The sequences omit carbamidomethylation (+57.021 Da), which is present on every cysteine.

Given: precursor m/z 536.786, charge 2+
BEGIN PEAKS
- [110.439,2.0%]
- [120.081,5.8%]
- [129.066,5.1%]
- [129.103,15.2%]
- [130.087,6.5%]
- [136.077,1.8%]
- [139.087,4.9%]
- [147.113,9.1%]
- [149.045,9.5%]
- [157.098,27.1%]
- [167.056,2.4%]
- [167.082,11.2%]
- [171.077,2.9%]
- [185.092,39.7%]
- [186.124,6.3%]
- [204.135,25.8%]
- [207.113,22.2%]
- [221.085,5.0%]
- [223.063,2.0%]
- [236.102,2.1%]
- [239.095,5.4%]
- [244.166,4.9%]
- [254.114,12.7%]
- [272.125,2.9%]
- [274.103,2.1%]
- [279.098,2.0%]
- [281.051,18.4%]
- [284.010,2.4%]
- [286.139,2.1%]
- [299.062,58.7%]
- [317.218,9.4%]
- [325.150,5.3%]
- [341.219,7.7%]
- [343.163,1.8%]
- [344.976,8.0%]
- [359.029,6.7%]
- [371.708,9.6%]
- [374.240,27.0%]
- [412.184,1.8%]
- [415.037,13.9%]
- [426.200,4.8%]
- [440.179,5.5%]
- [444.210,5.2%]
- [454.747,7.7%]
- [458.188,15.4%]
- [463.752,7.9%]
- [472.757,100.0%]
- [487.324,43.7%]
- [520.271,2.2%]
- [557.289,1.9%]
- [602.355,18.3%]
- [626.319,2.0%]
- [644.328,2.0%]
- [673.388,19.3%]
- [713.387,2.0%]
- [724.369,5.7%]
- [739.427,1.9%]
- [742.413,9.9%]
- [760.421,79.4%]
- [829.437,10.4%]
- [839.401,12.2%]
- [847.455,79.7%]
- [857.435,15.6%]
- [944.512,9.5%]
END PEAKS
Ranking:
#1 GAPSSADLGLGK (99%)
Formula: C45H77N13O17
Monoisotopic mass: 1071.5560 Da
Share of listed intensity explained: 71%
Cleavages seen: 10 of 11
Ion assignments: 129.066 (b2); 129.103 (y1-H2O); 130.087 (y1-NH3); 147.113 (y1); 157.098 (internal-PS-CO); 167.082 (internal-PS-H2O); 185.092 (internal-PS); 186.124 (y2-H2O); 204.135 (y2); 254.114 (internal-PSS-H2O); 272.125 (internal-PSS); 274.103 (internal-SAD); 286.139 (internal-DLG); 317.218 (y3); 341.219 (internal-LGLG); 343.163 (internal-APSS); 371.708 (y8-H2O++); 374.240 (y4); 458.188 (internal-PSSAD); 463.752 (y10-H2O++); 472.757 (y10++); 487.324 (y5); 602.355 (y6); 673.388 (y7); 742.413 (y8-H2O); 760.421 (y8); 829.437 (y9-H2O); 847.455 (y9); 944.512 (y10)

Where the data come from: Sample from Homo sapiens. The method of fragmentation was HCD.